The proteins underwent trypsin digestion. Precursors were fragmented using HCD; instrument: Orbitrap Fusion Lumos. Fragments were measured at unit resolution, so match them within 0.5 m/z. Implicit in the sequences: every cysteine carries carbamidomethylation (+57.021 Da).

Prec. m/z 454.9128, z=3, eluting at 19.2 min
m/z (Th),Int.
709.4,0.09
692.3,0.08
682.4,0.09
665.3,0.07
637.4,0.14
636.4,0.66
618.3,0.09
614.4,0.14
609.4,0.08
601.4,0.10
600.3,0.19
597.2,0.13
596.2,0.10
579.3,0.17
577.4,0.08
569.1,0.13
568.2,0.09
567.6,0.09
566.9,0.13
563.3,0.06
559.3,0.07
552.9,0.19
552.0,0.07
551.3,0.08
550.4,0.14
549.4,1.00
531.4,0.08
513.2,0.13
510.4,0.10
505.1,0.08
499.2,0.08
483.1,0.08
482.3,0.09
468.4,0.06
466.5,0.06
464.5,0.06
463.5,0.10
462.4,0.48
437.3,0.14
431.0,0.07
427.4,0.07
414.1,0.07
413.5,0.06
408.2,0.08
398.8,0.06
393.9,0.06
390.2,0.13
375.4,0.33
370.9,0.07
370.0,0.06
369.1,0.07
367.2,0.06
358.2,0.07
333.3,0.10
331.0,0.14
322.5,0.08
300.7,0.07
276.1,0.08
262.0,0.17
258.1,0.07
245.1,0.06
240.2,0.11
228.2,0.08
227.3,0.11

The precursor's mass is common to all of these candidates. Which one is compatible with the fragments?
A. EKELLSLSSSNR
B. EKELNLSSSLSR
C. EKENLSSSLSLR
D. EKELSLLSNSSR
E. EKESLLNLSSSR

Selected: B, EKELNLSSSLSR. For the b and y ions, the match counts are 6 for A, 10 for B, 5 for C, 7 for D and 7 for E.

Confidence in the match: confident
Explained peaks: y4 = 462.4, y5 = 549.4, y6 = 636.4, b5 = 614.4, y3-NH3 = 358.2, y5-H2O = 531.4, b2-H2O = 240.2, y3 or y7²⁺ = 375.4, y4 M+1 = 463.5, y5 M+1 = 550.4, y6 M+1 = 637.4